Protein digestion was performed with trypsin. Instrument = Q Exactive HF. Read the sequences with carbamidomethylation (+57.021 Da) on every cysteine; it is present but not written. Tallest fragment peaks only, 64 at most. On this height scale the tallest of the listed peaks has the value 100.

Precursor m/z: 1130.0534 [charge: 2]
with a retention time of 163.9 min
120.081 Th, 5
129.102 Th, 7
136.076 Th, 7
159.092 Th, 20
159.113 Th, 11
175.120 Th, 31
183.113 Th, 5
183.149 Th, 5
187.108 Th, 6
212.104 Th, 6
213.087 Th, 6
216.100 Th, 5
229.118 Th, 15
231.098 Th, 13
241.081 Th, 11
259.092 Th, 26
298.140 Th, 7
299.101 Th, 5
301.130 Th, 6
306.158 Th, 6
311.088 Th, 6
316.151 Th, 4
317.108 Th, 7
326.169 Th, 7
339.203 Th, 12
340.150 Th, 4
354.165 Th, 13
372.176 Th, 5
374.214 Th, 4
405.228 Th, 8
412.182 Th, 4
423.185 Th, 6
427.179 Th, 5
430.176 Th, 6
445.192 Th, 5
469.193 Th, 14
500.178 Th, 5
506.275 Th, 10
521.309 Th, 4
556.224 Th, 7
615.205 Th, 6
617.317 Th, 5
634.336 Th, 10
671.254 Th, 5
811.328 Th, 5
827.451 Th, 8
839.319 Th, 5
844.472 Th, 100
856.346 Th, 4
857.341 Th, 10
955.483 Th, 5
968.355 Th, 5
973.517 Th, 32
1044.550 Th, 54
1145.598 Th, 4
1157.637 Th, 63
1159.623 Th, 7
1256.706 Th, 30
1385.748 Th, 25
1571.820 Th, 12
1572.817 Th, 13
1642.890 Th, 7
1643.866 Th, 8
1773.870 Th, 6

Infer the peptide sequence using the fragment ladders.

The precursor ion (m/z 1130.0534, charge 2+) has a neutral mass of 2258.092 Da.

Start at 19.018 (water plus a proton) and follow the y series from the C-terminus:
y1 175.120: +156.102 = R
y2 306.158: +131.038 = M
y3 405.228: +99.070 = V
y4 506.275: +101.047 = T
y5 634.336: +128.061 = Q
y7 844.472: +210.136 = a gap (could be L/I + P, in either order)
y8 973.517: +129.045 = E
y9 1044.550: +71.033 = A
y10 1157.637: +113.087 = L/I
y11 1256.706: +99.069 = V
y12 1385.748: +129.042 = E
y13 1571.820: +186.072 = W
Final y -> MH+: 687.28 = a gap that this step does not resolve

Start at 1.007 (a proton) and follow the b series from the N-terminus:
b2 259.092: +258.085 = perhaps E + E
b3 372.176: +113.084 = L/I

b 372.176 plus y 1571.820 differs from the neutral mass plus two protons by 316.11 = a gap that this step does not resolve

That gives {258.085}L{316.11}WEVLAE{210.136}QTVMR; these steps do not settle the rest. Read L as L or I.

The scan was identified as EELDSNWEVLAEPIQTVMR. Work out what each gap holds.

258.085 = EE (calculated 258.085)
316.11 = DSN (calculated 316.102)
210.136 = PI (calculated 210.137)
The whole peptide comes to 2258.089 Da, against 2258.092 measured.

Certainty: very high
Marked peaks:
m/z 159.092: imm(W)
m/z 175.120: y1+
m/z 229.118: int(LD)
m/z 231.098: a2+
m/z 241.081: b2-H2O+
m/z 259.092: b2+
m/z 298.140: int(AEP)
m/z 299.101: int(DSN-H2O)
m/z 301.130: int(NW)
m/z 306.158: y2+
m/z 316.151: int(LDS)
m/z 317.108: int(DSN)
m/z 339.203: int(PIQ)
m/z 354.165: b3-H2O+
m/z 372.176: b3+
m/z 405.228: y3+
m/z 430.176: int(NWE)
m/z 445.192: int(ELDS)
m/z 469.193: b4-H2O+
m/z 506.275: y4+
m/z 556.224: b5-H2O+
m/z 617.317: y5-NH3+
m/z 634.336: y5+
m/z 671.254: b6-NH3+
m/z 827.451: y7-NH3+
m/z 844.472: y7+
m/z 856.346: b7-H2O+
m/z 857.341: b7-NH3+
m/z 973.517: y8+
m/z 1044.550: y9+
m/z 1157.637: y10+
m/z 1256.706: y11+
m/z 1385.748: y12+
m/z 1571.820: y13+
m/z 1572.817: y13+ 13C